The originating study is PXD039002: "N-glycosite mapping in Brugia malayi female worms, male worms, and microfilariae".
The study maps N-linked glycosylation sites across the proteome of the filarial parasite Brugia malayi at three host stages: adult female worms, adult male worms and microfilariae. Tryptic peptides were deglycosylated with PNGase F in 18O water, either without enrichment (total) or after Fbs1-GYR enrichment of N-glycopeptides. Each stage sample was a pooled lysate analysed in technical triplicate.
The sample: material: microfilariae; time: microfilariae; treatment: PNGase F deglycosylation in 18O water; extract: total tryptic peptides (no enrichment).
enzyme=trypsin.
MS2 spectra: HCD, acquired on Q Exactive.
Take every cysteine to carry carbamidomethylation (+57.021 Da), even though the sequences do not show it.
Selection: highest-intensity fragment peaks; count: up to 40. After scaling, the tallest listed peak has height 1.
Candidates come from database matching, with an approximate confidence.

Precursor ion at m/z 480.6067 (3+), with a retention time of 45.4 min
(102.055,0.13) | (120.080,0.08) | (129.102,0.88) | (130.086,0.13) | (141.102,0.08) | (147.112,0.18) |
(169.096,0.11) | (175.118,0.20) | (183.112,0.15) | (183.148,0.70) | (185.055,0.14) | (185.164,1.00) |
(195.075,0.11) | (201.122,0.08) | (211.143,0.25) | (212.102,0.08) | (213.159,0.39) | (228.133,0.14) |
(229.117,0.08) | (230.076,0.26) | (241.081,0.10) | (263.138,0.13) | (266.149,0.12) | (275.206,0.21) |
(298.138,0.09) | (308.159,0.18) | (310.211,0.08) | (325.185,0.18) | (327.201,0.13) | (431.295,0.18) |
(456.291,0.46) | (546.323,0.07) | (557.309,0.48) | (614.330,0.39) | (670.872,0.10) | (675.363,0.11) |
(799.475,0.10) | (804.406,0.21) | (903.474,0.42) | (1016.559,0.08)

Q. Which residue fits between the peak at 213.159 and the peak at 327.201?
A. Observed 114.042, residue mass 114.043, matched to asparagine (N).

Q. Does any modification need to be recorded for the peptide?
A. No, none.

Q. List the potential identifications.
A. VLNPIVEEDGVKK - very high

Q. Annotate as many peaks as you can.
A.
y1: 147.112
y2: 275.206
y4: 431.295
y5: 546.323
y6: 675.363
y7: 804.406
y8: 903.474
y9: 1016.559
y10^2: 557.309
y11^2: 614.330
y12^2: 670.872
b2: 213.159
b3: 327.201
y1-H2O: 129.102
y1-NH3: 130.086
a2: 185.164
int. PI-CO: 183.148
int. VE-CO: 201.122
int. PI: 211.143
int. NP: 212.102
int. LN: 228.133
int. VE: 229.117
int. PIV: 310.211
int. LNP: 325.185
immonium E: 102.055

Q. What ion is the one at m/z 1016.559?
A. m/z 1016.559: y9, the last 9 residues (IVEEDGVKK), charge 1+.

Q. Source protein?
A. Bm8701 (Bm8701, A0A0H5S1Y9), residues 86 to 98.

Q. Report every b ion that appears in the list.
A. b2 and b3.

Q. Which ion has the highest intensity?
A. The peak at m/z 185.164 is a2: the first 2 residues (VL), charge 1+, minus CO.